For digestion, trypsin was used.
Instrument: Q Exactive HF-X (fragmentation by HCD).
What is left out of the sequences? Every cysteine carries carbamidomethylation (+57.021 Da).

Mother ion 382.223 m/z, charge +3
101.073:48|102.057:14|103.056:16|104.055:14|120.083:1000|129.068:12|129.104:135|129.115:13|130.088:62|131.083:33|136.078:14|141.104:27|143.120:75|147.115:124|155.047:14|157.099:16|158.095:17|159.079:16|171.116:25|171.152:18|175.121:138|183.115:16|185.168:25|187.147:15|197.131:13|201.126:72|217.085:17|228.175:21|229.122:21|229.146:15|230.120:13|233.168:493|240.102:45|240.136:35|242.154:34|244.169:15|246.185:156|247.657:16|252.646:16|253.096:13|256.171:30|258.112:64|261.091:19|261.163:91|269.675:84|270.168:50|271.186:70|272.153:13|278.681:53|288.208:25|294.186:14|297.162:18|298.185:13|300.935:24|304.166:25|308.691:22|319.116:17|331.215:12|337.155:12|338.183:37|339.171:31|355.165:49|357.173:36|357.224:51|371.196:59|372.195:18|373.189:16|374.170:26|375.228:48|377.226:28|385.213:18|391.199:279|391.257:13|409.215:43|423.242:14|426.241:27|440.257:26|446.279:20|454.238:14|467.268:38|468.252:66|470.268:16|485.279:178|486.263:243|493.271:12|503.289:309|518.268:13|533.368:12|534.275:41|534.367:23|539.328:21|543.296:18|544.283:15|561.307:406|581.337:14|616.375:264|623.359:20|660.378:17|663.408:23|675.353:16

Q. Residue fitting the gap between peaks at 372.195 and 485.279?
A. Delta = 113.084; match: leucine or isoleucine (L/I) (residue mass 113.084).

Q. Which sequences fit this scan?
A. QKDLVGLSER
Certainty: confident
Next best: none close

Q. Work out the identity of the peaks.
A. 101.073 [a1], 102.057 [imm(E)], 120.083 [b2-H2O²⁺], 129.115 [imm(R)], 158.095 [y1-NH3], 175.121 [y1], 240.136 [b2-NH3], 252.646 [y4²⁺], 272.153 [y5-H2O²⁺], 304.166 [y2], 355.165 [b3-NH3], 372.195 [b3], 373.189 [y3-H2O], 374.170 [y3-NH3], 385.213 [int. DLVG], 391.199 [y3], 467.268 [b4-H2O], 468.252 [b4-NH3], 485.279 [b4], 543.296 [y5-H2O], 544.283 [y5-NH3], 561.307 [y5], 623.359 [b6-H2O], 660.378 [y6]

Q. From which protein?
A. MapZ extracellular domain-containing protein (BTBSAS_10020, A0A2X0QWI5, Brochothrix thermosphacta), residues 206 to 215.

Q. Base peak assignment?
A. The identity of the m/z 120.083 peak is b2-H2O²⁺: the first 2 residues (QK), charge 2+ after loss of water.

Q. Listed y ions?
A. y1, y2, y3, y4, y5 and y6.